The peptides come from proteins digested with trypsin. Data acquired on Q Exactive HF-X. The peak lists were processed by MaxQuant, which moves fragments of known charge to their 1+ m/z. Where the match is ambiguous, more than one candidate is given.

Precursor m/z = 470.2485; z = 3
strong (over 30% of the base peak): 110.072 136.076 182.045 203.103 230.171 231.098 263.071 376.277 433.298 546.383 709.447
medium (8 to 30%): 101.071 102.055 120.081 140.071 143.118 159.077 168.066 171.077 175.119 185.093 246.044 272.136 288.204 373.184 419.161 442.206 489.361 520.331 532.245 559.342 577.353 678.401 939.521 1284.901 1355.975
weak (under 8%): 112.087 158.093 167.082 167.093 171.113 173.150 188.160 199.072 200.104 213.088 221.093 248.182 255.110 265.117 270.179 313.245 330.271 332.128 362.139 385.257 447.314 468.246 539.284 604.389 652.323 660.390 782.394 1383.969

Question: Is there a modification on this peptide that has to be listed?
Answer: Yes. Modification(s): oxidation on M2 and a TMT 6/10/11-plex tag on K12.

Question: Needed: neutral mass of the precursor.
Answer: It comes to 1407.724 Da, via (m/z − 1.00728) × 3.

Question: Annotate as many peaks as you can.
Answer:
376.277 y1 +K(+229.16)
433.298 y2 +G
520.331 y3 +S
577.353 y4 +G
678.401 y5 +T
263.071 b2 +DM(+15.99)
362.139 b3 +V
419.161 b4 +G
532.245 b5 +I
559.342 y4-H2O
660.390 y5-H2O
199.072 b2-CH4SO
468.246 b5-CH4SO
539.284 b6-CH4SO
101.071 immonium Q
230.171 tag ion

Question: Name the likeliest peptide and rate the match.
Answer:
- DM(+15.99)VGIAQTGSGK(+229.16) (confidence 0.99)

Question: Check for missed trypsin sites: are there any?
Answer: No site was missed.